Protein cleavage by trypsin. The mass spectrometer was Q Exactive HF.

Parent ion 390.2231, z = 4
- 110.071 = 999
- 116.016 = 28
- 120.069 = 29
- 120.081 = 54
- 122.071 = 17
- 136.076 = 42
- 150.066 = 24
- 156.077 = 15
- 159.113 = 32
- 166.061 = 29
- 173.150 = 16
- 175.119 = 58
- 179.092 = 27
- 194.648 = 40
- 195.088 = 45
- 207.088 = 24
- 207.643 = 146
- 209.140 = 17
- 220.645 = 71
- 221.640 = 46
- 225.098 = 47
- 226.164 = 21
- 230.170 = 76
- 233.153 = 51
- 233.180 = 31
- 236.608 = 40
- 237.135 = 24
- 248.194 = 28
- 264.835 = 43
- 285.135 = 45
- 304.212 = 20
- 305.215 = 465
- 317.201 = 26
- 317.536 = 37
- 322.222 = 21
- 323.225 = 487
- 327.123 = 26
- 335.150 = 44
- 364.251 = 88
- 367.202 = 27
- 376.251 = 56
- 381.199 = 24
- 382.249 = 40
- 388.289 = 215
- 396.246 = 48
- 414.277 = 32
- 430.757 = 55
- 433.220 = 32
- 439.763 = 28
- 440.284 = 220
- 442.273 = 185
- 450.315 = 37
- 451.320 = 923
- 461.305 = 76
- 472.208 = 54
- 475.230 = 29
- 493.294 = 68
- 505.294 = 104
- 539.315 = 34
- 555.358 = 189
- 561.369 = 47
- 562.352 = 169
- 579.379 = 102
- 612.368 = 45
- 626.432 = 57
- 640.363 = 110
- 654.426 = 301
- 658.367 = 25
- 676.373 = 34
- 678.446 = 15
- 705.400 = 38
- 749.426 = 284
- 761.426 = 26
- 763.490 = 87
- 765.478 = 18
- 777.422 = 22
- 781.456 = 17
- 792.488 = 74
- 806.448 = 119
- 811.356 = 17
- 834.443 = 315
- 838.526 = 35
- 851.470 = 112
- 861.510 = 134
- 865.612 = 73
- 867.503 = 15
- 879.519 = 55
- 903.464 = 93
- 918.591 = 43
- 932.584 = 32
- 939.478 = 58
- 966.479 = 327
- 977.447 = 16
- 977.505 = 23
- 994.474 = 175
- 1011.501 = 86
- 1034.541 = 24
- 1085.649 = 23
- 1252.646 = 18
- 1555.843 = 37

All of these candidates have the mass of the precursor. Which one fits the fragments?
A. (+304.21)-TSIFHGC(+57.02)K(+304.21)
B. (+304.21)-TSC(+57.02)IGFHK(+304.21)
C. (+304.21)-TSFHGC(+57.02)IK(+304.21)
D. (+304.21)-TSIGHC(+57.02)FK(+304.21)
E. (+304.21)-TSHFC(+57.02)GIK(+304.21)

Option C. The b and y ions that match come to 3 for A, 3 for B, 8 for C, 3 for D and 6 for E.

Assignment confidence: near certain
What each peak is:
110.071,imm(H)
451.320,y1
305.215,cleaved tag
966.479,a6
834.443,b5
749.426,a4
994.474,b6
806.448,a5
640.363,b3
493.294,b2
120.081,imm(F)
612.368,a3
777.422,b4
226.164,y1^2+
781.456,y4